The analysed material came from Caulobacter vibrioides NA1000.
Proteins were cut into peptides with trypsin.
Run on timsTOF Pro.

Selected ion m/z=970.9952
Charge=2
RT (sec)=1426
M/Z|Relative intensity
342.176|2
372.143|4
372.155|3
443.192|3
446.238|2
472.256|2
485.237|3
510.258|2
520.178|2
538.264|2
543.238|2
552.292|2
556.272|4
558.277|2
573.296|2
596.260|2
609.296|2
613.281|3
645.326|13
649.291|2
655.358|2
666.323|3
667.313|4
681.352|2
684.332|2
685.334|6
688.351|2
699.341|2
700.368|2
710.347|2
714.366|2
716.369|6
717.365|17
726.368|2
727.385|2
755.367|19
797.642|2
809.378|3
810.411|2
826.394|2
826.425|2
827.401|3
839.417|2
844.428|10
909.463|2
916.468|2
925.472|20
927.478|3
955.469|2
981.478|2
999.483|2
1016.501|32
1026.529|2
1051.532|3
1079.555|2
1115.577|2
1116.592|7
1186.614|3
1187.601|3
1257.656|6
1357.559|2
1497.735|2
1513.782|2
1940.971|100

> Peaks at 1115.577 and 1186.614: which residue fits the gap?
The spacing of 71.037 matches alanine (A), whose residue mass is 71.037.

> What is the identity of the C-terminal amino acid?
Arginine, written R.

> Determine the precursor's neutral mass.
Subtract 1.00728 from the m/z and multiply the result by 2: 1939.976 Da.

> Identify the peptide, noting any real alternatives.
AQIDQQAAVTAQAQAEAAR
Est. probability: 0.99

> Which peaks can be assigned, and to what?
446.238 y4, 485.237 int(QIDQ), 538.264 b5-H2O, 556.272 b5, 645.326 y6, 666.323 b6-H2O, 667.313 b6-NH3, 684.332 b6, 699.341 y7-NH3, 716.369 y7, 755.367 b7, 809.378 b8-NH3, 826.394 b8, 826.425 y8-H2O, 827.401 y8-NH3, 844.428 y8, 925.472 b9, 999.483 y10-NH3, 1016.501 y10, 1026.529 b10, 1079.555 b11-H2O, 1115.577 y11, 1186.614 y12, 1257.656 y13, 1513.782 y15, 1940.971 prec